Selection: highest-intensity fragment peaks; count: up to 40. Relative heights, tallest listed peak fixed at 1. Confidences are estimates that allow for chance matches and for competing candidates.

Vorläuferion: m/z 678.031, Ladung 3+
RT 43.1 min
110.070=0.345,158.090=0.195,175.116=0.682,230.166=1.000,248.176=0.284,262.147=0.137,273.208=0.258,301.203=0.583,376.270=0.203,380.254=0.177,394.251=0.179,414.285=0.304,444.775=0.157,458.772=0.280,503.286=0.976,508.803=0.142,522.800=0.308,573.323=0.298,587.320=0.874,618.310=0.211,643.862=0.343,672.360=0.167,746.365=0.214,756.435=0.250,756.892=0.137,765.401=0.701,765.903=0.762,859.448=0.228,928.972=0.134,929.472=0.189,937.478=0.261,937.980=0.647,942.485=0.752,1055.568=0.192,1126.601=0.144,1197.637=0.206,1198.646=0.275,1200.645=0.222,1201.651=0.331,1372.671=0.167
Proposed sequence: [+229.1629]-AK[+229.1629]EEQELQDIQSR
Assignment confidence: confident
Chemical formula: C80[13C]8H148N22[15N]2O30
Share of listed intensity explained: 59%
Protein: Neuronal membrane glycoprotein M6-b (Gpm6b, P35803)
Protein positions: 307-319
Organism: Mus musculus
Peak identities:
- 230.166: cleaved tag
- 503.286: y4
- 587.320: b6^2
- 765.903: b9^2 13C
- 765.401: b9^2
- 175.116: y1
- 301.203: b1
- 643.862: b7^2
- 522.800: b5^2
- 458.772: b4^2
- 273.208: a1
- 859.448: y7
- 746.365: y6
- 618.310: y5
- 158.090: y1-NH3
- 394.251: b3^2
- 672.360: precursor-NH3^3
- 756.892: b9-NH3^2
- 262.147: y2

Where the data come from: Taxon: Mus musculus. Recorded for this sample: run type: fraction series; material: striatum; mixed conditions: vehicle + L-dopa and sitagliptin + L-dopa; fraction: fraction 01. Peptides were generated by digestion with trypsin. Acquisition details: instrument Orbitrap Exploris 240, fragmentation HCD.